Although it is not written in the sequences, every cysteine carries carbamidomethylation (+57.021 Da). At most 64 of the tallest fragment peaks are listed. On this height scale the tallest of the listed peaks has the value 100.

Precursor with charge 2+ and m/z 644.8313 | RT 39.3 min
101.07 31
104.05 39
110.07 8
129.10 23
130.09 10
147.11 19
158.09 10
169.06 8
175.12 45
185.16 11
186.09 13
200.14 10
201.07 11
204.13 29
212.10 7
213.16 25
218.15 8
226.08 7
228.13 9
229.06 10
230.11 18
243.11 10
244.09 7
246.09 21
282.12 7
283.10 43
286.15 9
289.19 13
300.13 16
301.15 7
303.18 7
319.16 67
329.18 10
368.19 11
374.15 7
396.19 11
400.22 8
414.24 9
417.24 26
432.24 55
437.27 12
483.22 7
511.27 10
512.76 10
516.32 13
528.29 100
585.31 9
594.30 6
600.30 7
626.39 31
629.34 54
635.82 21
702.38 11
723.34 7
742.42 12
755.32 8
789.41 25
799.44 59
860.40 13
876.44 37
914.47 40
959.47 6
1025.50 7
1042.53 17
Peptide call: QGNLSSADVQAAK (confidence 99%)
Modifications: none; Theoretical neutral mass: 1287.6419 Da; Explained intensity: 30%; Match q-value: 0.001; Species: Mus musculus
Peaks accounted for: b3-NH3 283.10, y9 876.44, a1 101.07, y4 417.24, y8 789.41, y1-H2O 129.10, precursor-H2O 2+ 635.82, y1 147.11, b3 300.13, b2 186.09, y3 289.19, y5 516.32, b4-NH3 396.19, y7 702.38, a2 158.09, y1-NH3 130.09, y2-H2O 200.14, y2 218.15, b2-NH3 169.06, y4-NH3 400.22, b3-H2O 282.12, b5-NH3 483.22

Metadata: Sample origin: Mus musculus. Sample details: genotype: wild type. Proteins were subjected to digestion with trypsin. Data were collected with HCD fragmentation on Q Exactive Plus.